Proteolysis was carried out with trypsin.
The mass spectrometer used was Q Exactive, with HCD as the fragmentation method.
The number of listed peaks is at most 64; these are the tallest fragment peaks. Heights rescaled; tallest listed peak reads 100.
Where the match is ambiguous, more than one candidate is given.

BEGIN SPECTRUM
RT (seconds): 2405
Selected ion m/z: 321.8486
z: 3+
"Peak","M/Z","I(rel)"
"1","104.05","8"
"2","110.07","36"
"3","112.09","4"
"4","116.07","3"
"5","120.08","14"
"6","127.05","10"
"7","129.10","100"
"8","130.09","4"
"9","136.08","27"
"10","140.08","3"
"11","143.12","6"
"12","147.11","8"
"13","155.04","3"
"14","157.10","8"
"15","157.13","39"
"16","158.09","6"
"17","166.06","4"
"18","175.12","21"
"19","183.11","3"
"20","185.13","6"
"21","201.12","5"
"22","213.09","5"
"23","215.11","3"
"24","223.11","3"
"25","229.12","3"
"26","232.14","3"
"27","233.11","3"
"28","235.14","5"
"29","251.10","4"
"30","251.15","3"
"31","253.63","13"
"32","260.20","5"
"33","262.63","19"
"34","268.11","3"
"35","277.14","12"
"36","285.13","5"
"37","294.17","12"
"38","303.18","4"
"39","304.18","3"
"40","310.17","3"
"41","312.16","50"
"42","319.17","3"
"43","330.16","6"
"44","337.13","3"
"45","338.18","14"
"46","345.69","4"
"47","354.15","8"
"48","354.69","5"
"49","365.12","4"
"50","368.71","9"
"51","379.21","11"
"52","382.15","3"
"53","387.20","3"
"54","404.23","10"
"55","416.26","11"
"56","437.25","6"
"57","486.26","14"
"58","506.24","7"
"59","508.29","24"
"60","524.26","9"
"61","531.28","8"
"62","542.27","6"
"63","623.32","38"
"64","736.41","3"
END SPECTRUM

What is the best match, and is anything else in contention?
* GVALHRPDV, probability 99%

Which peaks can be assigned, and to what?
233.11 -> y(2); 330.16 -> y(3); 486.26 -> y(4); 623.32 -> y(5); 312.16 -> y(5)^2; 736.41 -> y(6); 368.71 -> y(6)^2; 404.23 -> y(7)^2; 157.10 -> b(2); 129.10 -> a(2); 157.13 -> int AL-CO; 185.13 -> int AL; 213.09 -> int PD; 251.15 -> int LH; 294.17 -> int HR; 506.24 -> int HRPD; 110.07 -> H immonium; 112.09 -> R-NH3 immonium

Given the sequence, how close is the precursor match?
-6.0 ppm, based on a calculated m/z of 321.8505.

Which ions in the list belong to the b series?
b2.

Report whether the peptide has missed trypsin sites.
None present.

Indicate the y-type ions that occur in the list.
y2, y3, y4, y5, y6 and y7.